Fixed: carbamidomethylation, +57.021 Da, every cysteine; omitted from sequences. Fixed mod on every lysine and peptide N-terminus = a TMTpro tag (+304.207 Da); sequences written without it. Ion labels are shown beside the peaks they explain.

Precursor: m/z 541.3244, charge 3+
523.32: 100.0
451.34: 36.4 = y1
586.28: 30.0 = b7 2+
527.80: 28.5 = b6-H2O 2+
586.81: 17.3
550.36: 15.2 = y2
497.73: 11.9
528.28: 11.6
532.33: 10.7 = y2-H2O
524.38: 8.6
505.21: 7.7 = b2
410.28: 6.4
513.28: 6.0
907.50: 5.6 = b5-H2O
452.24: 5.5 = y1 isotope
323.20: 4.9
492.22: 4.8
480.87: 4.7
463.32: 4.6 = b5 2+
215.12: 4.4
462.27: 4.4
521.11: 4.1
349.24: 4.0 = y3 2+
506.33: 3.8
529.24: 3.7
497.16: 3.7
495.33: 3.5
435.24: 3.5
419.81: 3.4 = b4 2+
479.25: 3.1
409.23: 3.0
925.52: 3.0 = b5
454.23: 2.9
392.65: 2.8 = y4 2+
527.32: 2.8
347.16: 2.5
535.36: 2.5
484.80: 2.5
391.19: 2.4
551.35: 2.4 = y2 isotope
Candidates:
- VTFWSFVK - fairly high
Calculated mass: 1620.9525 Da
Precursor error: -0.7 ppm
Matched intensity: 41%
Bonds covered: 5 of 7
Protein match: N-Acetyl-D-glucosamine ABC transport system, sugar-binding protein (KY5_6167, A0A291QIB8)
Position in protein: 40-47
Species: Streptomyces formicae
Neutral mass: 1620.951 Da
Residues the ladder does not order: V1-T2, F3-W4

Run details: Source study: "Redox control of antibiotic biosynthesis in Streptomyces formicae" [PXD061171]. The sample was prepared from Streptomyces formicae. Sample conditions: material: whole-cell biomass; medium: SFM agar; time: 5 days growth. Enzyme used for proteolysis: trypsin. Fragmentation was carried out by CID, with Orbitrap Eclipse as the instrument. Fragment tolerance: 0.5 m/z.